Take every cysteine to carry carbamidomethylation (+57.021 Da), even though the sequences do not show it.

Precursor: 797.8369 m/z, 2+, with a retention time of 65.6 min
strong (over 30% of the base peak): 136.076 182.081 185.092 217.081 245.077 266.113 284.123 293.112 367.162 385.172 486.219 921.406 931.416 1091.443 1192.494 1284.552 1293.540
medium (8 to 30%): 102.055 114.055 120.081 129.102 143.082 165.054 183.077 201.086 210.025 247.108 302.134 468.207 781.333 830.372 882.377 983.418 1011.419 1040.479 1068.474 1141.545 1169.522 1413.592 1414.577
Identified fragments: y(1) at 182.081, y(6) at 830.372, y(7) at 931.416, y(8) at 1091.443, y(9) at 1192.494, y(10) at 1293.540, b(1) at 114.055, b(2) at 201.086, b(3) at 302.134, b(8) at 921.406, b(9) at 1068.474, b(10) at 1169.522, b(11) at 1284.552, b(12) at 1413.592, y(2)-H2O at 293.112, b(2)-H2O at 183.077, b(3)-H2O at 284.123, b(4)-H2O at 385.172, b(5)-H2O at 486.219, a(9) at 1040.479, int(TD) at 217.081, int(DE) at 245.077, imm E at 102.055, imm F at 120.081, imm Y at 136.076
Top candidate: [+42.0106]-ASTTTCTRFTDEY
Probability: 99%
Elemental formula: C66H99N17O27S
Monoisotopic mass: 1593.6617 Da
Precursor mass error: -1.5 ppm
Backbone bonds with an ion: 12 of 12
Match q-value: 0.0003

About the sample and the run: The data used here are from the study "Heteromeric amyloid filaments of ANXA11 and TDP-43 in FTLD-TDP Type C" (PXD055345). Species sampled: Homo sapiens. Sample conditions: material: prefrontal cortex, sarkosyl-insoluble filament extract; clinical group: FTLD-TDP type C; extract: sarkosyl-insoluble, chymotrypsin digest; fraction: 1. Proteins were digested with chymotrypsin. MS instrument: Q Exactive Plus | fragmentation: HCD.